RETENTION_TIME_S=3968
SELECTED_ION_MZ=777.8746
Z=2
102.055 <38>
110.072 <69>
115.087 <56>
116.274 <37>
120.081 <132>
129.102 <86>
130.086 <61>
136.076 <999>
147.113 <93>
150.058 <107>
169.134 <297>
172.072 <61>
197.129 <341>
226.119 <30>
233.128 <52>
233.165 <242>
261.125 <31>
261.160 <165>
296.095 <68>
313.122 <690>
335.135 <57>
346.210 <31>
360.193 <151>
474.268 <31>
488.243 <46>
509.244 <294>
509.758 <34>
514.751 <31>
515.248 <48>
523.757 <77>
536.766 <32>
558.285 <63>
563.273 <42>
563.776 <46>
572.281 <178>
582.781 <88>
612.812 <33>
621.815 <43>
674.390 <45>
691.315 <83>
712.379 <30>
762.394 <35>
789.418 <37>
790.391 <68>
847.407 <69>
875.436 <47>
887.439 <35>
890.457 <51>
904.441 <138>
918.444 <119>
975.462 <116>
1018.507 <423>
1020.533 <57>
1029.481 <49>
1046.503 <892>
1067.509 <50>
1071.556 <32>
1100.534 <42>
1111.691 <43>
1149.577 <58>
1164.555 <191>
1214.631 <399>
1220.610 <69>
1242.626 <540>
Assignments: y1 +M 150.058 | y2 +Y 313.122 | y4 +PV 509.244 | y10 1020.533 | y11 +E 1149.577 | y12 +A 1220.610 | b2 +GN 172.072 | b3 +Y 335.135 | b6 +AER 691.315 | b7 +V 790.391 | b8 +G 847.407 | b9 +A 918.444 | b10 +G 975.462 | b11 +A 1046.503 | b11 2+ 523.757 | b12 2+ +P 572.281 | b13 +V 1242.626 | b13 2+ 621.815 | b11-NH3 1029.481 | b11-H2O 2+ 514.751 | b12-H2O 2+ 563.273 | b13-H2O 2+ 612.812 | a7 762.394 | a11 1018.507 | a13 1214.631 | internal PV-CO 169.134 | internal PV 197.129 | internal GAP 226.119 | internal PVY 360.193 | imm. E 102.055 | imm. Y 136.076 | b12-H2O 2+ iso1 563.776
Assignment: GNYAERVGAGAPVYM
Estimated probability: 0.99
Alternative assignments: none close
Mods: none
Molecular formula: C68H103N19O21S
Calculated monoisotopic mass: 1553.7297 Da
Backbone bonds with an ion: 13 of 14
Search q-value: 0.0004
Neutral mass: 1553.735 Da
Termini: one end was not made by the enzyme

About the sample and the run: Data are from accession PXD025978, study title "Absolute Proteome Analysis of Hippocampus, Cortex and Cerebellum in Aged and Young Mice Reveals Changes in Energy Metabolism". Species sampled: Mus musculus. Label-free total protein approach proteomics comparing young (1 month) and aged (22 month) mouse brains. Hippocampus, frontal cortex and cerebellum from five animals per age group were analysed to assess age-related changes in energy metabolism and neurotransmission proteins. Conditions of this sample: strain: C57BL/10J; extract: SDS lysate, MED FASP LysC and trypsin digest. Digestion of the proteins employed trypsin. These are HCD spectra acquired on Q Exactive HF.